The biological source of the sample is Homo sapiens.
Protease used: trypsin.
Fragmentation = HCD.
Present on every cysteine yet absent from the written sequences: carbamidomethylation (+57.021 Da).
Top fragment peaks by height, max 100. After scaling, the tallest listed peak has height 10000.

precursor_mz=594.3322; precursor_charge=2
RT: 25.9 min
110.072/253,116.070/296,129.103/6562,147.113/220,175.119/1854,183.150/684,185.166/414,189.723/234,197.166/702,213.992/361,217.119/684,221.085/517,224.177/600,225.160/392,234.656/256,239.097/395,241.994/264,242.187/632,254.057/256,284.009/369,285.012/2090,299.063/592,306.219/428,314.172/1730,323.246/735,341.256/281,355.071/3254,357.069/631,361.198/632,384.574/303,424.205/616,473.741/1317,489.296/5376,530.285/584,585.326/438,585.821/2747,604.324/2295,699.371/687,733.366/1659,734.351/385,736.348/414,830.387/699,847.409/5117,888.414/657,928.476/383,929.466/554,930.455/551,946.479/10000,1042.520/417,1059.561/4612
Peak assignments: y1 +R (175.12); y2 +W (361.20); y3 +K (489.30); y4 +D (604.32); y5 +E (733.37); y6 +N (847.41); y6 2+ (424.21); y7 +V (946.48); y7 2+ (473.74); y8 +L (1059.56); y8 2+ (530.29); b2 +KL (242.19); b3 +V (341.26); b6 +NED (699.37); y6-NH3 (830.39); y7-H2O (928.48); b2-H2O (224.18); b2-NH3 (225.16); b3-H2O (323.25); precursor-H2O 2+ (585.33); precursor-NH3 2+ (585.82)
Possible sequences:
1. KLVNEDKWR	very strong, 99%
Mods: none
Calculated mass: 1186.6459 Da
Backbone bonds with an ion: 8 of 8
From protein: Interferon-induced GTP-binding protein Mx1 (MX1, P20591)
Protein positions: 113-121
Taxon: Homo sapiens
Residues whose order the peaks leave open: none